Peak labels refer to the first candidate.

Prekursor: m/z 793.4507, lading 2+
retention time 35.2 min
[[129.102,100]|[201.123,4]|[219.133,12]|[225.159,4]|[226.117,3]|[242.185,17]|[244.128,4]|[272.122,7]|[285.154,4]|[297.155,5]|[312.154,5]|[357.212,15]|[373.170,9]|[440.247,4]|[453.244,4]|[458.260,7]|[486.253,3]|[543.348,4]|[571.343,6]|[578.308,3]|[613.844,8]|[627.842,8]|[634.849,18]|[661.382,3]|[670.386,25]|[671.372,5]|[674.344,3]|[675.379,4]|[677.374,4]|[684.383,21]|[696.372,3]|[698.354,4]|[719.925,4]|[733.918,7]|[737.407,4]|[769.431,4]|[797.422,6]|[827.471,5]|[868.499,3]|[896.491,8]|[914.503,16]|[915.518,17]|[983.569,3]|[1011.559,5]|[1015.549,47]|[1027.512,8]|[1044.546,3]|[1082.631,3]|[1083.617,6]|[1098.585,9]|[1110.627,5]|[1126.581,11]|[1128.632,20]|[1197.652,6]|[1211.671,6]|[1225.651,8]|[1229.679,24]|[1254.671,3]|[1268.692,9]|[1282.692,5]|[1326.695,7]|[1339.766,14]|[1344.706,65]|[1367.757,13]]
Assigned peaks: [(1344.706, "y(13)"), (1015.549, "y(10)"), (1229.679, "y(12)"), (684.383, "b(13)^2"), (1128.632, "y(11)"), (634.849, "b(12)^2"), (915.518, "b(8)"), (242.185, "b(2)"), (914.503, "y(9)"), (357.212, "b(3)"), (1339.766, "a(13)"), (1367.757, "b(13)"), (219.133, "y(2)"), (1268.692, "b(12)"), (896.491, "y(9)-H2O"), (458.260, "b(4)"), (1326.695, "y(13)-H2O"), (733.918, "b(14)^2"), (1083.617, "b(10)"), (1211.671, "b(11)"), (571.343, "b(5)"), (827.471, "y(8)"), (671.372, "y(7)"), (297.155, "int PAQ"), (1110.627, "y(11)-H2O"), (675.379, "b(13)-H2O^2"), (543.348, "a(5)"), (225.159, "b(2)-NH3"), (453.244, "int PAQGV"), (285.154, "int QGV"), (244.128, "int KD"), (201.123, "y(2)-H2O"), (440.247, "b(4)-H2O"), (486.253, "y(5)-NH3")]
Peptide call: LKDTLTSRPAQGVVT (almost certain, 99%)
Mods: none; Molecular formula: C68H120N20O23; Calculated monoisotopic mass: 1584.8835 Da; Mass error: +2.1 ppm; Explained intensity: 60%; Source protein: Fibronectin (FN1, P02751); Position in protein: 1886-1900; Residues whose order the peaks leave open: L1-K2, P9-A10

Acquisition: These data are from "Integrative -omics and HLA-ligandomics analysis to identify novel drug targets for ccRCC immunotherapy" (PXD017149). The sample was obtained from Homo sapiens. Experimental condition: material: tumor tissue; clinical group: clear cell renal cell carcinoma; extract: HLA class II peptides (Tü39 and L243 immunoprecipitation). The spectra come from peptides that were not subjected to protease digestion. Spectra were recorded on LTQ Orbitrap using HCD fragmentation.